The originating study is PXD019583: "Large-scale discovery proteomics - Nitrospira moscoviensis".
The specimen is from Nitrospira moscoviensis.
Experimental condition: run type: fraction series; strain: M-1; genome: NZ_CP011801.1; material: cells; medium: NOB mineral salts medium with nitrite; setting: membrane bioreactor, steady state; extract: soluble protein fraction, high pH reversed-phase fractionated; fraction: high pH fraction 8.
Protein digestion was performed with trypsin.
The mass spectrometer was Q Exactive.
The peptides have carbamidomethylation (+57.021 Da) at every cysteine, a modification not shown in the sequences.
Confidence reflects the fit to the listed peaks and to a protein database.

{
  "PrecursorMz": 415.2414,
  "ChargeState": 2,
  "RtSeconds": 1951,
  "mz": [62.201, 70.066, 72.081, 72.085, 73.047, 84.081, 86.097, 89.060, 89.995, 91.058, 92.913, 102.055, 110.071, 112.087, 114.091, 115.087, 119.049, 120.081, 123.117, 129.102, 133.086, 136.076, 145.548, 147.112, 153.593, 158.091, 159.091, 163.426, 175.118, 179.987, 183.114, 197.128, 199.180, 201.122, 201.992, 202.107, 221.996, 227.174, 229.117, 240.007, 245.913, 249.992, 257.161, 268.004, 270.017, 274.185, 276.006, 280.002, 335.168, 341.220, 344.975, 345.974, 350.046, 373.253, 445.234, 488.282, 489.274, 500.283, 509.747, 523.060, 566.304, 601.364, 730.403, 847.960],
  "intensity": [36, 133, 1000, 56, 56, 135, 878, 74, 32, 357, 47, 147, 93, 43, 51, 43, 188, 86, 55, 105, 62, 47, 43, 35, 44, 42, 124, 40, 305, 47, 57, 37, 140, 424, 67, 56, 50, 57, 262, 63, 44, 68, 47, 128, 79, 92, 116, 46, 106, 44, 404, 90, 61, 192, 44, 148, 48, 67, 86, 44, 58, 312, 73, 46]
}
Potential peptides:
* VEIDVVR (prob. 0.99)
Modifications: none; Elemental formula: C36H64N10O12; Calculated mass: 828.4705 Da; Mass error: -2.7 ppm; Bond coverage: 6 of 6; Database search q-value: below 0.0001; Source protein: 4-hydroxy-3-methylbut-2-en-1-yl diphosphate synthase (flavodoxin) (ispG, A0A0K2G879); Location: 271-277; Protein's organism: Nitrospira moscoviensis; Measured neutral mass: 828.468 Da; Order not shown by the fragments: none
Matched peaks: 72.08 = immonium V, 86.10 = immonium L/I, 102.06 = immonium E, 112.09 = immonium R-NH3, 158.09 = y1-NH3, 175.12 = y1, 201.12 = a2, 229.12 = b2, 257.16 = y2-NH3, 274.19 = y2, 373.25 = y3, 488.28 = y4, 601.36 = y5, 730.40 = y6